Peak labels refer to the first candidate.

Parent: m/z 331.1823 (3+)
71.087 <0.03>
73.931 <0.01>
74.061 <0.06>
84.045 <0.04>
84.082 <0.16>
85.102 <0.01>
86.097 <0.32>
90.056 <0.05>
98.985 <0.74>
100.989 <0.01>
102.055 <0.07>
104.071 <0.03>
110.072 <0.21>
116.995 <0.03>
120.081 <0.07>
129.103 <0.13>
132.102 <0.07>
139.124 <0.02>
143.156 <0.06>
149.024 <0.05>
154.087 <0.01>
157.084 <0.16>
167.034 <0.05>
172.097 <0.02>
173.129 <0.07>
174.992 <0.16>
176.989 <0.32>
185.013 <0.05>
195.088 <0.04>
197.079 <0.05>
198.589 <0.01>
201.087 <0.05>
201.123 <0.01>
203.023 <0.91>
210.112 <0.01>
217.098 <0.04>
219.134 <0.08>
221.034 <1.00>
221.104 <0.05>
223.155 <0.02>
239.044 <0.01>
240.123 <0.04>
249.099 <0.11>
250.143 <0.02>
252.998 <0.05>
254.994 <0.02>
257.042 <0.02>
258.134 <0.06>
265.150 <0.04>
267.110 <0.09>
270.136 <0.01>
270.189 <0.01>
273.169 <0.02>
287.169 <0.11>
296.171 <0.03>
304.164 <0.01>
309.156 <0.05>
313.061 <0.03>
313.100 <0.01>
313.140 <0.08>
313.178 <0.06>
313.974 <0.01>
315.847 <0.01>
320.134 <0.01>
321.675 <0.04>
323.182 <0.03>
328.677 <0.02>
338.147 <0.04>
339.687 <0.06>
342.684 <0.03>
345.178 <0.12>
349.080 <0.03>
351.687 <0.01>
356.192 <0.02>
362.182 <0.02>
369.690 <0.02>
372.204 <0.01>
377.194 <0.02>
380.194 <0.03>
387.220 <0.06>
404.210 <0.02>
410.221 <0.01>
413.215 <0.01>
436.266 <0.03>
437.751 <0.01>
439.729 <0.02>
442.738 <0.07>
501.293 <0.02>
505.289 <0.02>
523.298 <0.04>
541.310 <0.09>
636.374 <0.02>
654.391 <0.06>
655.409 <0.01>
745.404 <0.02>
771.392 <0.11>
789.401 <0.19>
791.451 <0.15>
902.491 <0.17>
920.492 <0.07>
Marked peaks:
mz,ion
132.102,y1 +I
219.134,y2 +S
356.192,y3 +H
413.215,y4 +G
541.310,y5 +K
654.391,y6 +L
791.451,y7 +H
920.492,y8 +E
201.087,b2 +AE
338.147,b3 +H
201.123,y2-H2O
523.298,y5-H2O
387.220,y7-H2O²⁺
902.491,y8-H2O
320.134,b3-H2O
84.045,imm E-H2O
84.082,imm K-NH3
86.097,imm L/I
102.055,imm E
110.072,imm H
Possible sequences:
  AEHLKGHSI [99%]
Molecular formula: C43H70N14O13; Monoisotopic mass: 990.5247 Da; Precursor error: +0.4 ppm; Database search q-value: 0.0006; Order not shown by the fragments: none

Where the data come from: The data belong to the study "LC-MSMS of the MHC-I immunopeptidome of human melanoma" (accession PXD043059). Source organism: Homo sapiens. Experimental condition: extract: MHC class I immunoprecipitated peptides. Sample preparation did not include digestion with a protease. Which instrument? orbitrap.